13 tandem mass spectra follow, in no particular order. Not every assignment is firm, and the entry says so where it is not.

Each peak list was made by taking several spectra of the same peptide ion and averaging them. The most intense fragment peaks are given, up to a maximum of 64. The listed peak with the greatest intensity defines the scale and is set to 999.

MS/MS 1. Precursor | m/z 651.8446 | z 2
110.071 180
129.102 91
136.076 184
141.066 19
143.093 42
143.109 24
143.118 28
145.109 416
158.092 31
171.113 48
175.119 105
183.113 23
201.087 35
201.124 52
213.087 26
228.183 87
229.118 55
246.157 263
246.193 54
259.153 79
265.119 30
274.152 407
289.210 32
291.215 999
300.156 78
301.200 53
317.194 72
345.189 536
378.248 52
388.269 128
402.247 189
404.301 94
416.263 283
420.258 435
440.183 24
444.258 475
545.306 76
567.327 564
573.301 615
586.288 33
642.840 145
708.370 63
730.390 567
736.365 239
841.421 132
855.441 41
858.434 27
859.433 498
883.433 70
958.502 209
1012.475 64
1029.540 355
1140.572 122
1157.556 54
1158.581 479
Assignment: (itraq4)-EAVEYFEK(itraq4) (0.99)
Monoisotopic mass: 1301.6747 Da; Matched intensity: 81%; Bond coverage: 7 of 7
Interpreted peaks: 291.215 -> y1, 573.301 -> b4, 730.390 -> y4, 567.327 -> y3, 345.189 -> b2, 859.433 -> y5, 444.258 -> b3, 420.258 -> y2, 145.109 -> tag ion, 274.152 -> b1, 1029.540 -> y7, 416.263 -> a3, 246.157 -> a1, 736.365 -> b5, 958.502 -> y6, 402.247 -> y2-H2O, 136.076 -> imm. Y, 642.840 -> prec-H2O 2+, 841.421 -> y5-H2O, 300.156 -> int(AVE), 545.306 -> a4, 317.194 -> a2, 883.433 -> b6, 1012.475 -> b7, 708.370 -> a5, 229.118 -> int(VE), 201.124 -> int(VE-CO), 171.113 -> int(AV), 855.441 -> a6, 143.118 -> int(AV-CO), 440.183 -> int(EYF)

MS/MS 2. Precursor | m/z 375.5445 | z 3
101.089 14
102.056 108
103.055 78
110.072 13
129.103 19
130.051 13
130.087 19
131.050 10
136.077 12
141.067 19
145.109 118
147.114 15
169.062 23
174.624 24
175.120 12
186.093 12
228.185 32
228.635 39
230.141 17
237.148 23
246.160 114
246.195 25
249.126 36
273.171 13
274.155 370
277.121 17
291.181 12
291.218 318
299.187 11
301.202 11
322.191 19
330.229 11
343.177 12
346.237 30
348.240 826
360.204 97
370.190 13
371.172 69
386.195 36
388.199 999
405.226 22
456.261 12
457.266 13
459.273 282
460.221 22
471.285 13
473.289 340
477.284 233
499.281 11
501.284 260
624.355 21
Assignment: (itraq4)-ENIFEGK(itraq4) (0.99)
Monoisotopic mass: 1123.6117 Da; Matched intensity: 87%; Bond coverage: 6 of 6
Interpreted peaks: 388.199 -> b2, 348.240 -> y2, 274.155 -> b1, 473.289 -> a3, 291.218 -> y1, 459.273 -> y3-H2O, 501.284 -> b3, 477.284 -> y3, 145.109 -> tag ion, 246.160 -> a1, 102.056 -> imm. E, 360.204 -> a2, 371.172 -> b2-NH3, 249.126 -> int(FE-CO), 174.624 -> y2 2+, 624.355 -> y4, 230.141 -> y3-H2O 2+, 277.121 -> int(FE), 370.190 -> b2-H2O, 330.229 -> y2-H2O

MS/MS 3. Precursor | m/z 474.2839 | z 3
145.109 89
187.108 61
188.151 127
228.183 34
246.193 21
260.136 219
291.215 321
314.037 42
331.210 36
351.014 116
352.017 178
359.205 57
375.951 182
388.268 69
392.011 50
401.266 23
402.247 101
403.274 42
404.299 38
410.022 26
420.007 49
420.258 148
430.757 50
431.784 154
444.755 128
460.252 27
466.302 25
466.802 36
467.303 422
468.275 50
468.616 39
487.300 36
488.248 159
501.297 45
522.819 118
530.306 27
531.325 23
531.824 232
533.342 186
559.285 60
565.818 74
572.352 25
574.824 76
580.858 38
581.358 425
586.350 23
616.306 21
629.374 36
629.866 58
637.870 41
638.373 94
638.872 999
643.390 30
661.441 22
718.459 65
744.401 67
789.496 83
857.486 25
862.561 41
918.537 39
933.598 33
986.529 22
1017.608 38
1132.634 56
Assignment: (itraq4)-DVEAGK(itraq4)IEK(itraq4) (0.99)
Monoisotopic mass: 1419.8299 Da; Matched intensity: 51%; Bond coverage: 8 of 8
Interpreted peaks: 581.358 -> y8 2+, 467.303 -> y6 2+, 291.215 -> y1, 531.824 -> y7 2+, 260.136 -> b1, 533.342 -> y3, 488.248 -> b3, 431.784 -> y5 2+, 420.258 -> y2, 444.755 -> b6 2+, 522.819 -> y7-H2O 2+, 402.247 -> y2-H2O, 145.109 -> tag ion, 565.818 -> b8 2+, 559.285 -> b4, 359.205 -> b2, 501.297 -> b7 2+, 403.274 -> y4 2+, 862.561 -> y5, 331.210 -> a2, 933.598 -> y6, 530.306 -> int(EAGK(itraq4)), 460.252 -> a3, 572.352 -> y8-H2O 2+, 401.266 -> int(AGK(itraq4)), 616.306 -> b5

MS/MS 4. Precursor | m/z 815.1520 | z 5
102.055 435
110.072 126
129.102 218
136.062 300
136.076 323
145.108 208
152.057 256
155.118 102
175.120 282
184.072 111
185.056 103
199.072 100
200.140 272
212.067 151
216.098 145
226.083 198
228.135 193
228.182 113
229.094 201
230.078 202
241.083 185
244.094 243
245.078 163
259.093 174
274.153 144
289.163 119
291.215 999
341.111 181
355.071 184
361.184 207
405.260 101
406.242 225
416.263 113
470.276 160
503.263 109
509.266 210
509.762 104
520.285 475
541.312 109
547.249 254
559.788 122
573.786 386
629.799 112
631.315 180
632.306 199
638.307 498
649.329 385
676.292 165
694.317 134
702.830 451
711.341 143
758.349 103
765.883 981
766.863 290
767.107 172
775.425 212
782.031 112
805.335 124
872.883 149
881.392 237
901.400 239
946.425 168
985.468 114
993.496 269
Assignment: (itraq4)-EK(itraq4)NDQNEEEQNDEPTNK(itraq4)NS(ph)EEES(ph)IENDK(itraq4) (0.40); (itraq4)-EK(itraq4)NDQNEEEQNDEPT(ph)NK(itraq4)NS(ph)EEESIENDK(itraq4) (0.30); (itraq4)-EK(itraq4)NDQNEEEQNDEPT(ph)NK(itraq4)NSEEES(ph)IENDK(itraq4) (0.20)
The fragments leave the site open.
Interpreted peaks for the leading candidate: 291.215 -> y1, 638.307 -> b8 2+, 520.285 -> y3, 702.830 -> b9 2+, 102.055 -> imm. E, 573.786 -> b7 2+, 649.329 -> y4, 766.863 -> b10 2+, 881.392 -> b12 2+, 406.242 -> y2, 775.425 -> b4, 509.266 -> b6 2+, 145.108 -> tag ion, 632.306 -> y4-NH3, 631.315 -> y4-H2O, 872.883 -> b12-NH3 2+, 274.153 -> b1, 694.317 -> b9-NH3 2+, 629.799 -> b8-NH3 2+, 503.263 -> y3-NH3, 509.762 -> b6 2+ isotope, 758.349 -> b10-NH3 2+

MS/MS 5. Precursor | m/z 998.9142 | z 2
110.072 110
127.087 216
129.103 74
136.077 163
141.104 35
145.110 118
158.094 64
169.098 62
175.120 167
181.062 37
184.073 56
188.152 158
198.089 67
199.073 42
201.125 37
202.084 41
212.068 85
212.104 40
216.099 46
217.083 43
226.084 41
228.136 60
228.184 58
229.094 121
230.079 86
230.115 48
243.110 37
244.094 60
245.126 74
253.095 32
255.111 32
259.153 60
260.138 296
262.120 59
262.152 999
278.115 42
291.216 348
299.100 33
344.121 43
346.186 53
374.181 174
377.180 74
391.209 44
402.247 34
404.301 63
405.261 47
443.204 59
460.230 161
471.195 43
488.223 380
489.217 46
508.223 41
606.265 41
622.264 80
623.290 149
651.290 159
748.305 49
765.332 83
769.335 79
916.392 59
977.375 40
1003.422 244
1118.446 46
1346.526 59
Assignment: (itraq4)-DNNYNNDSFFNMDSR (0.99)
Monoisotopic mass: 1995.8139 Da; Matched intensity: 60%; Bond coverage: 11 of 14
Interpreted peaks: 262.152 -> y2, 488.223 -> b3, 260.138 -> b1, 374.181 -> b2, 175.120 -> y1, 136.077 -> imm. Y, 460.230 -> a3, 651.290 -> b4, 623.290 -> a4, 229.094 -> int(NN), 145.110 -> tag ion, 230.079 -> int(ND), 765.332 -> b5, 622.264 -> y5, 769.335 -> y6, 245.126 -> y2-NH3, 377.180 -> y3, 158.094 -> y1-NH3, 262.120 -> int(FN), 346.186 -> a2, 748.305 -> b5-NH3, 489.217 -> b3 isotope, 471.195 -> b3-NH3, 344.121 -> int(NND), 278.115 -> int(NY), 508.223 -> y4, 202.084 -> int(ND-CO), 977.375 -> b7-NH3

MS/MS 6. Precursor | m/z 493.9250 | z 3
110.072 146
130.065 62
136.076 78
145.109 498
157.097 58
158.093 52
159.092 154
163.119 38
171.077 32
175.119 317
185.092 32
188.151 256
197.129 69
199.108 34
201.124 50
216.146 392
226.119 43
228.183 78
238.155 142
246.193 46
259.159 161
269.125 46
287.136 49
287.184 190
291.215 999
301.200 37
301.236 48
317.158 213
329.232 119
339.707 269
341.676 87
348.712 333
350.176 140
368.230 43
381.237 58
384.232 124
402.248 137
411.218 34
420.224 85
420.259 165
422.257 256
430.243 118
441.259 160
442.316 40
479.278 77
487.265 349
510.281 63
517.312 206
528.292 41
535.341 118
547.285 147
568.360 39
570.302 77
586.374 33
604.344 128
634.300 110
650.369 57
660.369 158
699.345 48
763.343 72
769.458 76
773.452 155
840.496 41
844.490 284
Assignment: (itraq4)-GDLGM(ox)EISPEK(itraq4) (0.99)
Monoisotopic mass: 1478.7530 Da; Matched intensity: 37%; Bond coverage: 9 of 10
Interpreted peaks: 291.215 -> y1, 145.109 -> tag ion, 487.265 -> b4, 317.158 -> b2, 517.312 -> y3, 420.259 -> y2, 259.159 -> y3 2+, 402.248 -> a3, 604.344 -> y4, 430.243 -> b3, 634.300 -> b5, 570.302 -> b5-CH4SO, 763.343 -> b6, 699.345 -> b6-CH4SO

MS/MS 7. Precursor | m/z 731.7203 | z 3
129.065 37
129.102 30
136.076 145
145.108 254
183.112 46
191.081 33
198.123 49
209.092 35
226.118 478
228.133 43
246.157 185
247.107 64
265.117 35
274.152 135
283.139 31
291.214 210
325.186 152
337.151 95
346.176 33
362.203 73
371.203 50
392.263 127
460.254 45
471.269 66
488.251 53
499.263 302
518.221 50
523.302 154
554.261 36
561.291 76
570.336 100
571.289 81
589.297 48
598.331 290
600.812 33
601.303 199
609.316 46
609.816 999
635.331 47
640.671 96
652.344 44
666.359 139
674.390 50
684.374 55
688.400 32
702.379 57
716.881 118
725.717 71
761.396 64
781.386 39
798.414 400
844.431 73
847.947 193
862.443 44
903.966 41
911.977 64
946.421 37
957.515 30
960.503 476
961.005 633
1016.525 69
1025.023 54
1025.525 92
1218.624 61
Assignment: (itraq4)-EPQVYTLPPSREEMTK(itraq4) (0.99)
Monoisotopic mass: 2192.1391 Da; Matched intensity: 86%; Bond coverage: 13 of 15
Interpreted peaks: 609.816 -> y9 2+, 961.005 -> y15 2+ isotope, 226.118 -> int(PQ), 960.503 -> y15 2+, 798.414 -> y12 2+, 499.263 -> b3, 598.331 -> b4, 145.108 -> tag ion, 291.214 -> y1, 601.303 -> y9-NH3 2+, 847.947 -> y13 2+, 246.157 -> a1, 523.302 -> y3, 325.186 -> int(PQV), 136.076 -> imm. Y, 666.359 -> y10 2+, 274.152 -> b1, 392.263 -> y2, 716.881 -> y11 2+, 570.336 -> a4, 640.671 -> y15 3+, 561.291 -> y8 2+, 844.431 -> b6-H2O, 725.717 -> prec-H2O 3+, 471.269 -> a3, 761.396 -> b5, 911.977 -> y14 2+, 247.107 -> int(YT-H2O), 1218.624 -> y9, 702.379 -> int(PQVYTL), 488.251 -> int(PQVY), 371.203 -> b2, 198.123 -> int(PQ-CO), 589.297 -> int(PQVYT), 652.344 -> y4, 862.443 -> b6, 228.133 -> int(QV), 781.386 -> y5, 265.117 -> int(YT), 600.812 -> y9-H2O 2+, 957.515 -> b7-H2O

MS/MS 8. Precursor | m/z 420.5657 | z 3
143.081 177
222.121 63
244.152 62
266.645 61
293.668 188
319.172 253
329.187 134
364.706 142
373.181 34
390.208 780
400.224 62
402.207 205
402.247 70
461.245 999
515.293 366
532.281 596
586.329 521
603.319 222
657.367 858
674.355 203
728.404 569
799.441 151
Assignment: (itraq4)-EQIAAAAAASGR (0.99)
Monoisotopic mass: 1258.6751 Da; Matched intensity: 90%; Bond coverage: 8 of 11
Interpreted peaks: 461.245 -> y5, 657.367 -> b5, 390.208 -> y4, 532.281 -> y6, 728.404 -> b6, 586.329 -> b4, 515.293 -> b3, 319.172 -> y3, 603.319 -> y7, 402.207 -> b2, 674.355 -> y8, 143.081 -> int(AA), 799.441 -> b7, 222.121 -> y5-H2O 2+, 266.645 -> y6 2+, 373.181 -> y4-NH3

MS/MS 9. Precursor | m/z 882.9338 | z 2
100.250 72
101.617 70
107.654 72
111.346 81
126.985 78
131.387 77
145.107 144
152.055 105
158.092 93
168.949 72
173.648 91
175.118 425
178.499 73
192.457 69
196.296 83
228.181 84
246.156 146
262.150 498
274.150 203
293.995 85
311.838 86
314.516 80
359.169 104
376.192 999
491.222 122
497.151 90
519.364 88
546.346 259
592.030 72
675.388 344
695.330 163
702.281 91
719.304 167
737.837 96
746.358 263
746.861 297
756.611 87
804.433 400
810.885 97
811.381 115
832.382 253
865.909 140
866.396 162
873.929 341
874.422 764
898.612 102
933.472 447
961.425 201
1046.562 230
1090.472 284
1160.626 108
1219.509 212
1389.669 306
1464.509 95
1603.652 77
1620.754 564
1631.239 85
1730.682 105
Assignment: (itraq4)-EK(itraq4)EEELNNDNSR (0.99)
Monoisotopic mass: 1763.8530 Da; Matched intensity: 71%; Bond coverage: 10 of 11
Interpreted peaks: 376.192 -> y3, 874.422 -> prec-NH3 2+, 262.150 -> y2, 933.472 -> b5, 175.118 -> y1, 804.433 -> b4, 675.388 -> b3, 873.929 -> prec-H2O 2+, 1389.669 -> b9, 746.861 -> y11 2+ isotope, 1090.472 -> y9, 746.358 -> y11 2+, 546.346 -> b2, 832.382 -> y7, 1046.562 -> b6, 1219.509 -> y10, 274.150 -> b1, 961.425 -> y8, 719.304 -> y6, 695.330 -> b9 2+, 246.156 -> a1, 145.107 -> tag ion, 491.222 -> y4, 359.169 -> y3-NH3, 737.837 -> y11-NH3 2+, 158.092 -> y1-NH3, 702.281 -> y6-NH3

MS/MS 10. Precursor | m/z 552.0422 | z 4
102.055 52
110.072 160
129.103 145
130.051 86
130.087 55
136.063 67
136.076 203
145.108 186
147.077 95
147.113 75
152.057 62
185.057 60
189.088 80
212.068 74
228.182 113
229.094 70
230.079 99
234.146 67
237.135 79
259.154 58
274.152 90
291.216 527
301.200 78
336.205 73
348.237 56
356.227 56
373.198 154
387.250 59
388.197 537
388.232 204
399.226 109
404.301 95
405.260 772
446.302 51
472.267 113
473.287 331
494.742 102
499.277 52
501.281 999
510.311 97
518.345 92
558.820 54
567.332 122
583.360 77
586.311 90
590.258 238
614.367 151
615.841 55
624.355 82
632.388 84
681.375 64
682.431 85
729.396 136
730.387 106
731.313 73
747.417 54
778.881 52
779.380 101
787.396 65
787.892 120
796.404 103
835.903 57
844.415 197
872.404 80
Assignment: (itraq4)-ENIIDDNNNK(itraq4)DNINK(itraq4) (0.99)
Monoisotopic mass: 2204.1399 Da; Matched intensity: 64%; Bond coverage: 14 of 14
Interpreted peaks: 501.281 -> b3, 405.260 -> y2, 388.197 -> b2, 291.216 -> y1, 473.287 -> a3, 388.232 -> y2-NH3, 844.415 -> b6, 145.108 -> tag ion, 614.367 -> b4, 729.396 -> b5, 567.332 -> y7 2+, 787.892 -> y11-NH3 2+, 730.387 -> y5-NH3, 796.404 -> y11 2+, 230.079 -> int(DN), 510.311 -> y6 2+, 518.345 -> y3, 274.152 -> b1, 632.388 -> y4, 624.355 -> y8 2+, 229.094 -> int(NN), 787.396 -> b11 2+, 681.375 -> y9 2+, 387.250 -> y2-H2O, 835.903 -> b12-NH3 2+, 615.841 -> y8-NH3 2+, 558.820 -> y7-NH3 2+, 747.417 -> y5, 778.881 -> b11-NH3 2+, 102.055 -> imm. E

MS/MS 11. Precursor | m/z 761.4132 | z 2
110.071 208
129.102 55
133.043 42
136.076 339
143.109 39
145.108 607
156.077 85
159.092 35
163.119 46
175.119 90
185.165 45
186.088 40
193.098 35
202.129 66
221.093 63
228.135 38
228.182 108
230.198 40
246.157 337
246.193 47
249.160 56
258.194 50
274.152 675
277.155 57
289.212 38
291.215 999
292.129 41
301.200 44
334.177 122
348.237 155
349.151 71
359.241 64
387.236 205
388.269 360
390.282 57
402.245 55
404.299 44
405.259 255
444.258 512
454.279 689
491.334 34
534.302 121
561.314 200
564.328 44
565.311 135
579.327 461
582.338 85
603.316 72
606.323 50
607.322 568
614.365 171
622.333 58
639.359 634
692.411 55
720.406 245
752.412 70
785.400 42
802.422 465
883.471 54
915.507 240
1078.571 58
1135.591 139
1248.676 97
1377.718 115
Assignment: (itraq4)-EIGYLYGQYK(itraq4) (0.99)
Monoisotopic mass: 1520.8119 Da; Matched intensity: 75%; Bond coverage: 9 of 9
Interpreted peaks: 291.215 -> y1, 454.279 -> y2, 274.152 -> b1, 639.359 -> y4, 145.108 -> tag ion, 607.322 -> b4, 444.258 -> b3, 802.422 -> y5, 579.327 -> a4, 136.076 -> imm. Y, 246.157 -> a1, 720.406 -> b5, 915.507 -> y6, 387.236 -> b2, 1135.591 -> y8, 565.311 -> y3-NH3, 334.177 -> int(IGY), 1248.676 -> y9, 582.338 -> y3, 349.151 -> int(YGQ), 752.412 -> prec-H2O 2+, 359.241 -> a2, 221.093 -> int(GY), 1078.571 -> y7, 622.333 -> y4-NH3, 277.155 -> int(YL), 249.160 -> int(YL-CO), 692.411 -> a5, 883.471 -> b6, 564.328 -> y3-H2O, 785.400 -> y5-NH3, 292.129 -> int(QY), 186.088 -> int(GQ), 193.098 -> int(GY-CO)

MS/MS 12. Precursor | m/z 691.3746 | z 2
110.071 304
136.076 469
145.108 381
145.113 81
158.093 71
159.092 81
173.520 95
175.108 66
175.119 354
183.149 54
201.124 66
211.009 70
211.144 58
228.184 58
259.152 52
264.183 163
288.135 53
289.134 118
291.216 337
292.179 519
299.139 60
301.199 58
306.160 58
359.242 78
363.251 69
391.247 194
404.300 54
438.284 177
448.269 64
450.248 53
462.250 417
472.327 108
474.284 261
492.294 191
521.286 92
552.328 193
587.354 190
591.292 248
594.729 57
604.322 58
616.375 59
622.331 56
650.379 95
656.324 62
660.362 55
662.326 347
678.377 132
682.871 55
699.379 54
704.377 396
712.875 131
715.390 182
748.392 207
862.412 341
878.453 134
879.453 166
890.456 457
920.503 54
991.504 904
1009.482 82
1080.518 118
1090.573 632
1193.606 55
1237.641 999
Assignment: (itraq4)-FVTWIEGVMR (0.99)
Monoisotopic mass: 1380.7346 Da; Matched intensity: 50%; Bond coverage: 8 of 9
Interpreted peaks: 991.504 -> y8, 1090.573 -> y9, 292.179 -> b1, 890.456 -> y7, 462.250 -> y4, 704.377 -> y6, 145.108 -> tag ion, 175.119 -> y1, 474.284 -> b3-H2O, 591.292 -> y5, 391.247 -> b2, 492.294 -> b3, 264.183 -> a1, 678.377 -> b4, 289.134 -> y2-NH3, 650.379 -> a4, 159.092 -> imm. W, 158.093 -> y1-NH3, 363.251 -> a2, 201.124 -> int(VT), 306.160 -> y2, 660.362 -> b4-H2O, 920.503 -> b6, 288.135 -> int(TW)

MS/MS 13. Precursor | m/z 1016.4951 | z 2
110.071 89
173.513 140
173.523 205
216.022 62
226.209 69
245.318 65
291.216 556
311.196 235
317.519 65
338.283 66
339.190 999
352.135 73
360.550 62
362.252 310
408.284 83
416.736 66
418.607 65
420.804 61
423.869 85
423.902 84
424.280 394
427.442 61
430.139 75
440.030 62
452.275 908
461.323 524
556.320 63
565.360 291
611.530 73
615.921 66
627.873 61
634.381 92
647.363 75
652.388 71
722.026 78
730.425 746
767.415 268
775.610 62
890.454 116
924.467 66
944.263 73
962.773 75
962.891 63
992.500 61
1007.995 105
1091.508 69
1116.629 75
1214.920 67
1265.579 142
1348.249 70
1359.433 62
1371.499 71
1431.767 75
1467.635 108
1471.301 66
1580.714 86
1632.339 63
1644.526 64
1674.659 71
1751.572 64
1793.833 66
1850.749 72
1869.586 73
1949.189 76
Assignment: (itraq4)-GHIISDGGC(cam)TC(cam)PGDVAK(itraq4) (0.99)
Monoisotopic mass: 2030.9757 Da; Matched intensity: 65%; Bond coverage: 10 of 16
Interpreted peaks: 339.190 -> b2, 452.275 -> b3, 730.425 -> y6, 291.216 -> y1, 461.323 -> y3, 424.280 -> a3, 362.252 -> y2, 565.360 -> b4, 767.415 -> b6, 311.196 -> a2, 1265.579 -> y11, 890.454 -> y7, 1467.635 -> y13, 1007.995 -> prec-NH3 2+, 634.381 -> b5-H2O, 110.071 -> imm. H, 1580.714 -> y14, 430.139 -> int(C(cam)PGD), 652.388 -> b5

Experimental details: Origin (species): Plasmodium falciparum. The spectra were recorded with HCD fragmentation.